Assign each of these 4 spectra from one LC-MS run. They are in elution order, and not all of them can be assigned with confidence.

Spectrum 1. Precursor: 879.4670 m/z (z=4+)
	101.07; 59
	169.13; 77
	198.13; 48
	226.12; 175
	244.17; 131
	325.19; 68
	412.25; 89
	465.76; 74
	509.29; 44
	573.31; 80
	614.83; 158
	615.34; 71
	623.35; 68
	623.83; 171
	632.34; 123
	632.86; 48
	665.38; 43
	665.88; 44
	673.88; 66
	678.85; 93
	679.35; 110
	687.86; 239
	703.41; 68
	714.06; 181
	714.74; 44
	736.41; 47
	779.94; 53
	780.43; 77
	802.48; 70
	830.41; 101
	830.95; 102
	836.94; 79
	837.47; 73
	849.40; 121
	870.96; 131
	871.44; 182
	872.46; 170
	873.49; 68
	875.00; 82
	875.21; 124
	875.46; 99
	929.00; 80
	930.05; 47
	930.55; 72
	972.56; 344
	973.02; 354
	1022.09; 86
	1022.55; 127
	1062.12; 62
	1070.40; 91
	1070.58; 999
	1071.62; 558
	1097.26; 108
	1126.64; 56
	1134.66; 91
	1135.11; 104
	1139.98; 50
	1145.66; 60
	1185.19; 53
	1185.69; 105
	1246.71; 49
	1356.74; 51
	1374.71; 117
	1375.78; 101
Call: PQVQLHVQSQTQPVSLANTQPRGPPASSPAPAPK as its M+1 isotope (favoured, 70%) / PQVQLHVQSQTQPVSLAN(deam)TQPRGPPASSPAPAPK (outside chance, 10%) / PQVQLHVQSQTQ(deam)PVSLANTQPRGPPASSPAPAPK (outside chance, 5%)
Neutral mass: 3513.839 Da (M+1 peak)
Fragment matches (top candidate):
1070.58 → y22^2+
687.86 → b12^2+
714.06 → y22^3+
226.12 → b2
623.83 → b11^2+
872.46 → y18^2+
614.83 → b11-H2O^2+
244.17 → y2
1374.71 → b12
679.35 → b12-NH3^2+
678.85 → b12-H2O^2+
412.25 → y4
573.31 → b10^2+
929.00 → y19^2+
836.94 → y17^2+
465.76 → b8^2+
325.19 → b3
101.07 → Q immonium
198.13 → a2
736.41 → y8-H2O
509.29 → b9^2+
665.88 → y14^2+ isotope
665.38 → y14^2+

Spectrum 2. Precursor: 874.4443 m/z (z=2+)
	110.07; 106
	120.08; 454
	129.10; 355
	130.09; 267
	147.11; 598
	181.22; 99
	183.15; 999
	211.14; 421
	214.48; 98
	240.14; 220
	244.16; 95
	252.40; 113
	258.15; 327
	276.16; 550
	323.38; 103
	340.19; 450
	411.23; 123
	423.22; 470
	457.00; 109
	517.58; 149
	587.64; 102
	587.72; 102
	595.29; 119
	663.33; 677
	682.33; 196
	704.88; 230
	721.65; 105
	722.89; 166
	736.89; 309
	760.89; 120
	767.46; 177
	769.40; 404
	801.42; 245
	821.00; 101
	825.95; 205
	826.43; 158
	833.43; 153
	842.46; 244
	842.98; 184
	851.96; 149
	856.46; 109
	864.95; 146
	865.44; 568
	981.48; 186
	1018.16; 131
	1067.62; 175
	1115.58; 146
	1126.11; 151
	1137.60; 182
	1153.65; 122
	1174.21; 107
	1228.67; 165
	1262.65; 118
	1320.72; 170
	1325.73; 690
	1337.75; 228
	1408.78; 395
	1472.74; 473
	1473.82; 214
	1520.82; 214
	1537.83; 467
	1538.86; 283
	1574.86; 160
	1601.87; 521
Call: PIEASIRGELSGDFEK (probable, 90%)
Modifications: none
Monoisotopic mass: 1746.8788 Da
Explained intensity: 41%
Neutral mass: 1746.874 Da
Residues whose order the peaks leave open: P1-I2, S5-D13
Fragment matches:
183.15 → a2
663.33 → b13^2+
147.11 → y1
865.44 → prec-H2O^2+
276.16 → y2
1472.74 → b14
423.22 → y3
120.08 → F immonium
340.19 → b3
211.14 → b2
129.10 → y1-H2O
258.15 → y2-H2O
130.09 → y1-NH3
411.23 → b4

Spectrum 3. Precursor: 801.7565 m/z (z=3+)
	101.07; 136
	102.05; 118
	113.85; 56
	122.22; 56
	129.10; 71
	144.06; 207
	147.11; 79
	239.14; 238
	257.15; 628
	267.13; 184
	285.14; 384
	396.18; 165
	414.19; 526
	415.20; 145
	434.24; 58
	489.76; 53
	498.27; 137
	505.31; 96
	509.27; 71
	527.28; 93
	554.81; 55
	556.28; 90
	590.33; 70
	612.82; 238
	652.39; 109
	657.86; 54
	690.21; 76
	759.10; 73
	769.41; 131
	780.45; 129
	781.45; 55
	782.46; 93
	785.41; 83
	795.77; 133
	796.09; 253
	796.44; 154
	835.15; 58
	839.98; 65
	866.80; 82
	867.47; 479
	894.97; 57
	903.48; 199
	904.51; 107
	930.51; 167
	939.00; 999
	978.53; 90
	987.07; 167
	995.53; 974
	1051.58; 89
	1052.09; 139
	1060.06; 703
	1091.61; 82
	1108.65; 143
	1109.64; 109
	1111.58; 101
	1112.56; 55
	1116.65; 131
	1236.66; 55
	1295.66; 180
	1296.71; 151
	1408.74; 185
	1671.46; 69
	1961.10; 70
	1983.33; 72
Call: (ac)-ELEIAQDRNIAIQSQFTRTK (secure, 99%)
Modifications: acetylation on the N-terminus
Monoisotopic mass: 2402.2554 Da
Explained intensity: 69%
Neutral mass: 2402.248 Da
Residues whose order the peaks leave open: E1-L2, Q6-N9, S14-Q15, T17-T19
Fragment matches:
939.00 → y16^2+
995.53 → y8
1060.06 → y18^2+
257.15 → a2
414.19 → b3
867.47 → y7
285.14 → b2
796.09 → prec-NH3^3+
612.82 → b10^2+
144.06 → a1
903.48 → y15^2+
1408.74 → b12
267.13 → b2-H2O
1295.66 → b11
396.18 → b3-H2O
498.27 → y8^2+
101.07 → Q immonium
102.05 → E immonium
652.39 → y5
505.31 → y4
527.28 → b4
556.28 → b9^2+
147.11 → y1
129.10 → y1-H2O
509.27 → b4-H2O
590.33 → y10^2+
434.24 → y7^2+
894.97 → y15-NH3^2+
554.81 → y9^2+
489.76 → y8-NH3^2+

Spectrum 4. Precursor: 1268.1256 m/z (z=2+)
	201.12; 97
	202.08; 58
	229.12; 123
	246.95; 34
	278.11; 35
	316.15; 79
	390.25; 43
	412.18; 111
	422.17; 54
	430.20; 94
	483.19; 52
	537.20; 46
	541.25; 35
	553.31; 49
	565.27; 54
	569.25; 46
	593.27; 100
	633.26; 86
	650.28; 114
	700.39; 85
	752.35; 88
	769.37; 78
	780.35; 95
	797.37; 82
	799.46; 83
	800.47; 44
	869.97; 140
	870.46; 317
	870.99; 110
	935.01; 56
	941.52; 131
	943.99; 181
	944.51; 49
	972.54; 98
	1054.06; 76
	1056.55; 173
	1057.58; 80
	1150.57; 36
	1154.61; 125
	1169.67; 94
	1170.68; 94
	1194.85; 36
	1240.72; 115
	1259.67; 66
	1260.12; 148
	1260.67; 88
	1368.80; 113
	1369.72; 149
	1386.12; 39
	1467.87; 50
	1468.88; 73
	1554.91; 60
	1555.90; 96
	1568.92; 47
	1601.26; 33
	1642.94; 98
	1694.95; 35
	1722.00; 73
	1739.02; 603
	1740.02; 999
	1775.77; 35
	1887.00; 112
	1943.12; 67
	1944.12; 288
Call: DISNYGFPSSVQAIDAAVFYRSK (probable, 90%)
Modifications: none
Monoisotopic mass: 2534.2442 Da
Explained intensity: 16%
Neutral mass: 2534.237 Da
Residues whose order the peaks leave open: D1-I2, Y5-G6, P8-I14, V18-F19, R21-K23
Fragment matches:
1056.55 → y9
869.97 → y16^2+
941.52 → y8
229.12 → b2
650.28 → b6
201.12 → a2
430.20 → b4
799.46 → y6
316.15 → b3
553.31 → y4
390.25 → y3

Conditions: Organism(s): Homo sapiens. The protease here was trypsin. Precursors were fragmented using HCD.